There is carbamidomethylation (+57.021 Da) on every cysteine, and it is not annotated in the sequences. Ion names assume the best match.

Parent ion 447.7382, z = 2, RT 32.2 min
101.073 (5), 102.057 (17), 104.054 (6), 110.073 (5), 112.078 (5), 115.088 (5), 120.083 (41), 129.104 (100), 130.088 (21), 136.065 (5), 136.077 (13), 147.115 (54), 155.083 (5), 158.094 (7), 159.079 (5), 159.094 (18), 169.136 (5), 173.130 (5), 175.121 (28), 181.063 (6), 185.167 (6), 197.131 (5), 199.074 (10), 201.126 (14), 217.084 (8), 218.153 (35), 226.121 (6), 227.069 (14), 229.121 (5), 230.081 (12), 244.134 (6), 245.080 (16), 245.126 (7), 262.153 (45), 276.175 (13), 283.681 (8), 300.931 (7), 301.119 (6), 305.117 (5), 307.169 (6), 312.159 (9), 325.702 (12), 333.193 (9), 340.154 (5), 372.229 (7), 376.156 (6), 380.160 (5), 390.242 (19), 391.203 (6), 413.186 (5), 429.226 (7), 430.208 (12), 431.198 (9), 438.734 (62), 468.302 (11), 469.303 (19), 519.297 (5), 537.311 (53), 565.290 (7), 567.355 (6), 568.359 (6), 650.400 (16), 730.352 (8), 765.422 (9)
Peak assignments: 147.115 y1 +K, 390.242 y3 +KD, 537.311 y4 +F, 650.400 y5 +I, 325.702 y5 2+, 765.422 y6 +D, 245.080 b2 +ED, 129.104 y1-H2O, 130.088 y1-NH3, 244.134 y2-H2O, 372.229 y3-H2O, 519.297 y4-H2O, 227.069 b2-H2O, 340.154 b3-H2O, 730.352 b6-H2O, 102.057 a1, 217.084 a2, 438.734 precursor-H2O 2+, 201.126 int. DI-CO, 229.121 int. DI, 276.175 int. FK, 391.203 int. FKD, 120.083 immonium F
What it could be: {"EDIFKDK": 0.99}
Modified residues: none
Chemical formula: C40H63N9O14
Calculated monoisotopic mass: 893.4494 Da
Mass error: +13.8 ppm
Share of listed intensity explained: 57%
Cleavages seen: 5 of 6
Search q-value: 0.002
Residues whose order the peaks leave open: K5-D6

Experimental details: Conditions of this sample: material: bacterial cells; medium: meat simulation medium; time: exponential growth phase. Digested with trypsin. Data were collected with HCD fragmentation on Q Exactive HF-X.